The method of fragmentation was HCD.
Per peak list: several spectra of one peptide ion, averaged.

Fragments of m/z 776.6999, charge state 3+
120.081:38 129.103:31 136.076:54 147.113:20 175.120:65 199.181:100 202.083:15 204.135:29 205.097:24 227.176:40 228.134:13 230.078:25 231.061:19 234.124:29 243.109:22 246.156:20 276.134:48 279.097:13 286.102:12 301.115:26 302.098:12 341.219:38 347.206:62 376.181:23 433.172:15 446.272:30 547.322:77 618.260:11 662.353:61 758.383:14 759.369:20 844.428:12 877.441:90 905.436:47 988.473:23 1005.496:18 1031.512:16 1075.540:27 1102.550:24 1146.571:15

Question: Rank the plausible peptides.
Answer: LINFNNQYDSNQTNDTVTAR
ID confidence: 0.99

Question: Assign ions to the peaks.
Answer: [(199.181, "a2"), (877.441, "y8"), (547.322, "y5"), (175.120, "y1"), (347.206, "y3"), (662.353, "y6"), (136.076, "immonium Y"), (227.176, "b2"), (120.081, "immonium F"), (341.219, "b3"), (446.272, "y4"), (230.078, "int ND"), (988.473, "y9-NH3"), (243.109, "int NQ"), (759.369, "y7-NH3"), (246.156, "y2"), (1005.496, "y9"), (202.083, "int SN"), (758.383, "y7-H2O"), (228.134, "int IN"), (279.097, "int YD"), (844.428, "b7")]

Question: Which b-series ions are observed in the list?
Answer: b2, b3 and b7.

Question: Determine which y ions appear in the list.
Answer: y1, y2, y3, y4, y5, y6, y8 and y9.

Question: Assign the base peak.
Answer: m/z 199.181 is identified as a2, representing the first 2 residues (LI), charge 1+, minus CO.